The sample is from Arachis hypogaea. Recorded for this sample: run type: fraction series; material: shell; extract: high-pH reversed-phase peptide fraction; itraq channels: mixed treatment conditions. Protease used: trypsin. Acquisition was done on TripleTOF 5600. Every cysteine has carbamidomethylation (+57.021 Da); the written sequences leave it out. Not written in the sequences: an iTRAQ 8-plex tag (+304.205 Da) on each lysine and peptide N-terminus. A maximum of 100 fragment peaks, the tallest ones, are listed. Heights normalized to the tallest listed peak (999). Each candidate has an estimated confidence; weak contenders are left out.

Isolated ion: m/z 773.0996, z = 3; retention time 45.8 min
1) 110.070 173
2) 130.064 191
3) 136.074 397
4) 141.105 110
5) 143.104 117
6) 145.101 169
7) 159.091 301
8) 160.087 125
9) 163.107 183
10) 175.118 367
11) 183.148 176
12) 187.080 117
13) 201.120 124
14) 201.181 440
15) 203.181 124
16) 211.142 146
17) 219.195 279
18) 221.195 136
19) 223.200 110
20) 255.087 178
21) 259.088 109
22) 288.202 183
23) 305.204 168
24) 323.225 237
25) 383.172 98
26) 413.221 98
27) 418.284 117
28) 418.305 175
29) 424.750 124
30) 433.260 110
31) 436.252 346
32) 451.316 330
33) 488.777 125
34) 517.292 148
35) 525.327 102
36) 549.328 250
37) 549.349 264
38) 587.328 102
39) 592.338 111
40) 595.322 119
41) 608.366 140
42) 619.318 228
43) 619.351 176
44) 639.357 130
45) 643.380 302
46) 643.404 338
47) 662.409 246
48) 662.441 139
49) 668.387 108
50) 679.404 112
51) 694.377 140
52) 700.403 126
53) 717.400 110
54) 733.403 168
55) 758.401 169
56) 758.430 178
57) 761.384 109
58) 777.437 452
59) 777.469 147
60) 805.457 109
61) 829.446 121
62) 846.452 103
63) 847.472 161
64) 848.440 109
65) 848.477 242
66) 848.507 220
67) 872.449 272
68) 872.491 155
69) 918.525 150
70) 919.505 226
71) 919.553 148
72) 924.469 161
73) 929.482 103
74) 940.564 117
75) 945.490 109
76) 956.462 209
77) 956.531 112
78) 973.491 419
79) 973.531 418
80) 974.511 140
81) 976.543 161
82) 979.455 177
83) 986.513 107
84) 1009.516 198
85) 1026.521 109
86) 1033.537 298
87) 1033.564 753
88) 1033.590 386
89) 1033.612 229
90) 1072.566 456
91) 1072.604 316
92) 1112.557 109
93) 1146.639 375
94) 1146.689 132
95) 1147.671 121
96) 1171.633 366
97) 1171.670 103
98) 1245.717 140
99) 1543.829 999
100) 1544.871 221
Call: MLLDAAGGIVVTNDGNAILR [secure, 99%]
Modified residues: only the fixed ones
Precursor mass error: -0.4 ppm
Backbone bonds with an ion: 16 of 19
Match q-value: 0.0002
Stretches of unproven order: G15-I18
Peak assignments: 175.118: y1, 288.202: y2, 643.380: y6, 758.401: y7, 872.449: y8, 973.491: y9, 1072.566: y10, 1171.633: y11, 436.252: b1, 549.328: b2, 662.409: b3, 777.437: b4, 848.477: b5, 919.505: b6, 976.543: b7, 1033.564: b8, 1146.639: b9, 1245.717: b10, 956.462: y9-NH3